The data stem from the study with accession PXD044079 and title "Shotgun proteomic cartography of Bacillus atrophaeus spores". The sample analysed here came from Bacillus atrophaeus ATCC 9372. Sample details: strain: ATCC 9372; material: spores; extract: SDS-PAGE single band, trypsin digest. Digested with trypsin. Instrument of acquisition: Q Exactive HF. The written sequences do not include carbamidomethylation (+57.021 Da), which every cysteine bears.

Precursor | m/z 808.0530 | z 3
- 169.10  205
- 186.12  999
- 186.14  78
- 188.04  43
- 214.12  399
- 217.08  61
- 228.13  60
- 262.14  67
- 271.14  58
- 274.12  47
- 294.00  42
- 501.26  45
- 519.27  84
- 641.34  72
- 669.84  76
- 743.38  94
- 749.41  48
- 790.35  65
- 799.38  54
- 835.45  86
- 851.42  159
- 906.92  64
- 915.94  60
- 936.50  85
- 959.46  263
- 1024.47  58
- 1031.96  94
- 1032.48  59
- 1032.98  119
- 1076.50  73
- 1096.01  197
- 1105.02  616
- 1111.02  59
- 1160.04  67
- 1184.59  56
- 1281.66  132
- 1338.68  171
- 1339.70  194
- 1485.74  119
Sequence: NVGSFSESEFGPTFTSTKKEDK
Confidence: near certain
Elemental formula: C106H160N26O39; Calculated monoisotopic mass: 2421.1336 Da; Explained intensity: 79%; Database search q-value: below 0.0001; Source protein: Spore membrane component (BATR1942_09340, A0ABM5LYI6); Location: 188-209; Species: Bacillus atrophaeus
What each peak is:
mz,ion
262.14,y2
519.27,y4
835.45,y7
936.50,y8
1281.66,y11
641.34,y11++
1338.68,y12
669.84,y12++
1485.74,y13
743.38,y13++
851.42,y15++
915.94,y16++
959.46,y17++
1032.98,y18++
1076.50,y19++
1105.02,y20++
214.12,b2
271.14,b3
501.26,y4-H2O
799.38,y14-NH3++
906.92,y16-H2O++
1024.47,y18-NH3++
1096.01,y20-H2O++
186.12,a2
217.08,internal SE